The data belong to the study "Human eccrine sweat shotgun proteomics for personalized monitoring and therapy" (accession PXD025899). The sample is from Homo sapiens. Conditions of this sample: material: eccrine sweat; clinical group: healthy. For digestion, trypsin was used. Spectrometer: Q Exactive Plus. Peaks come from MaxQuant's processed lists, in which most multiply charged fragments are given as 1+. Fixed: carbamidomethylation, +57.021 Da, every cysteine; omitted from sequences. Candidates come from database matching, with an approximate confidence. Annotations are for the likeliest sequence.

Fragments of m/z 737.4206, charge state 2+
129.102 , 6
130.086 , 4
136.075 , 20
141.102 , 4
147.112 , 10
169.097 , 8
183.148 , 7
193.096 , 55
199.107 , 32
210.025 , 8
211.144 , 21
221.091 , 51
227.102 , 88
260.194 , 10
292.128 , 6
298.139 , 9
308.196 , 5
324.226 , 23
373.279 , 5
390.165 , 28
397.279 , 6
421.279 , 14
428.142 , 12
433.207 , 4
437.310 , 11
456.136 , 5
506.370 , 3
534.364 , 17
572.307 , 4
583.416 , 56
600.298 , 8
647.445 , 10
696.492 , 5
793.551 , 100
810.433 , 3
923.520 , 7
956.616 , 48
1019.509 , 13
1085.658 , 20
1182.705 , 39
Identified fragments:
y1: 147.112
y2: 260.194
y3: 373.279
y5: 583.416
y6: 696.492
y7: 793.551
y7²⁺: 397.279
y8: 956.616
y9: 1085.658
y10: 1182.705
b2: 221.091
b3: 292.128
y1-H2O: 129.102
y1-NH3: 130.086
a2: 193.096
internal-AP-CO: 141.102
internal-AP: 169.097
internal-PL-CO: 183.148
internal-PE-CO: 199.107
internal-PL: 211.144
internal-PE: 227.102
internal-APE: 298.139
internal-PLP: 308.196
internal-LPL: 324.226
internal-PEY: 390.165
internal-PLPL: 421.279
internal-LPLI: 437.310
internal-PLPLI: 534.364
internal-PEYPL: 600.298
internal-PLPLII: 647.445
imm(Y): 136.075
Peptide call: GYAPEYPLPLIIK
How sure: very strong, 99%
Other candidates: none
Mods: none
Error: -0.9 ppm
Bond coverage: 10 of 12
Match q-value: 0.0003
From protein: Desmocollin-1 (DSC1, Q08554)
Residues whose order the peaks leave open: G1-Y2, P9-L10